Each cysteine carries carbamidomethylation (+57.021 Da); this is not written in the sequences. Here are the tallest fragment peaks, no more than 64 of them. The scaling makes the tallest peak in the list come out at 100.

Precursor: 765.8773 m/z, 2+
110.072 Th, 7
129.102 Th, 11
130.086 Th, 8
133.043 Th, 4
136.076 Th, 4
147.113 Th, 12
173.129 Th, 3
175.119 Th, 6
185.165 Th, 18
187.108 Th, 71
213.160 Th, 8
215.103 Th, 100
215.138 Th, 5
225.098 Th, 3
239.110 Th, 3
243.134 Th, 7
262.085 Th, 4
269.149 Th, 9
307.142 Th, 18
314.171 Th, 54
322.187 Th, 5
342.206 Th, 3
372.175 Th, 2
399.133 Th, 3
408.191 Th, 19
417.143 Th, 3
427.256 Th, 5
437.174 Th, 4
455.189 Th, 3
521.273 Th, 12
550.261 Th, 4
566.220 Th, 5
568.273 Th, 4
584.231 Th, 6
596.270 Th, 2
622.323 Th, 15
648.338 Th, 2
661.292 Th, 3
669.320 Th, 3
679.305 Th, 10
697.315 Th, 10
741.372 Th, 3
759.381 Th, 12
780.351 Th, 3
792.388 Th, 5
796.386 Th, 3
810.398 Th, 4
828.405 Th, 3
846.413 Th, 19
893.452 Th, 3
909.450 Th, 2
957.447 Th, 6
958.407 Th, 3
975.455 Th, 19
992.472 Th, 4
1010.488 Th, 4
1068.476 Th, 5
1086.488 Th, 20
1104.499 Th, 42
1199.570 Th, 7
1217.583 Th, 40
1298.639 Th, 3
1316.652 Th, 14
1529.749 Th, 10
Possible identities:
  DVVIEESHTITCK	99%
Modifications: only the fixed ones
Cleavages seen: 11 of 12
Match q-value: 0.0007
Neutral mass: 1529.740 Da
Order not fixed by the main ion series: D1-V2
Fragment ions:
215.103,b2
187.108,a2
314.171,b3
1104.499,y9
1217.583,y10
1086.488,y9-H2O
408.191,y3
846.413,y7
975.455,y8
307.142,y2
185.165,internal VI-CO
622.323,y5
1316.652,y11
147.113,y1
759.381,y6
521.273,y4
129.102,y1-H2O
213.160,internal VI
130.086,y1-NH3
243.134,internal IE
110.072,imm. H
1199.570,y10-H2O
957.447,y8-H2O
215.138,internal TI
427.256,b4
992.472,b9-H2O
262.085,internal TC
133.043,imm. C(cam)
1010.488,b9
1298.639,y11-H2O
455.189,internal ESHT
741.372,y6-H2O
828.405,y7-H2O
225.098,internal SH
372.175,internal IEE

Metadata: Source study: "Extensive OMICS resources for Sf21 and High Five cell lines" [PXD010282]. Species listed for the study: Spodoptera frugiperda and Trichoplusia ni. Sample conditions: strain: Sf21; material: cells; extract: tryptic peptides, high pH reversed-phase prefractionated; method: MaxQuant Andromeda peak list, HCD FTMS. Enzyme used for proteolysis: trypsin. Charge deconvolution was applied to those fragments whose charge was readable.